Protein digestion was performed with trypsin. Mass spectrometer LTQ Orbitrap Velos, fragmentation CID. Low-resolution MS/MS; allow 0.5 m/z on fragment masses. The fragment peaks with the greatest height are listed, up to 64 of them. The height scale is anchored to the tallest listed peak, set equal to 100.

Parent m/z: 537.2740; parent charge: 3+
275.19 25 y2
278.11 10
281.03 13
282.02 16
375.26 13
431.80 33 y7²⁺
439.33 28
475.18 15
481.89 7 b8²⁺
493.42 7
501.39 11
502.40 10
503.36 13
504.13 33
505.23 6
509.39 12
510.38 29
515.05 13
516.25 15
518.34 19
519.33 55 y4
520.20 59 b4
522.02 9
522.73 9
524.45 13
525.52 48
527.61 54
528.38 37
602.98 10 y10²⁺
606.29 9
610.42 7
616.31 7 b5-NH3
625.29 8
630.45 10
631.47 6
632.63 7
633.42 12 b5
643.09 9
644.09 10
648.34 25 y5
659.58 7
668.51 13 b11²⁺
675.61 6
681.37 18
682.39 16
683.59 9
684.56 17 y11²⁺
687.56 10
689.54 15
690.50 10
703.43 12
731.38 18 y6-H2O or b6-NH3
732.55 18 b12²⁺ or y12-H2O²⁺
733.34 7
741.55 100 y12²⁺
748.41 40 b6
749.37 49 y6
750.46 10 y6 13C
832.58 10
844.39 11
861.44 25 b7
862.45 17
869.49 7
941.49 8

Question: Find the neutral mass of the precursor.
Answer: Result 1608.800 Da; calc: (m/z − 1.00728) × 3.

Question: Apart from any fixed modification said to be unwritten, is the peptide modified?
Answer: None to report.

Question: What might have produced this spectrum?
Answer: KNYNLDITEEDKK
P(correct): 0.99

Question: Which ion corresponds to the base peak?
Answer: Peak m/z 741.55 -> y12²⁺: the last 12 residues (NYNLDITEEDKK), charge 2+.

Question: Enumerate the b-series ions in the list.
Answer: b4, b5, b6, b7, b8 and b11.

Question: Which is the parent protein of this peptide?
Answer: 6-phospho-beta-glucosidase, bglA7 (bglA7, Q184X3), residues 285 to 297.

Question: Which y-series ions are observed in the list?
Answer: y2, y4, y5, y6, y7, y10, y11 and y12.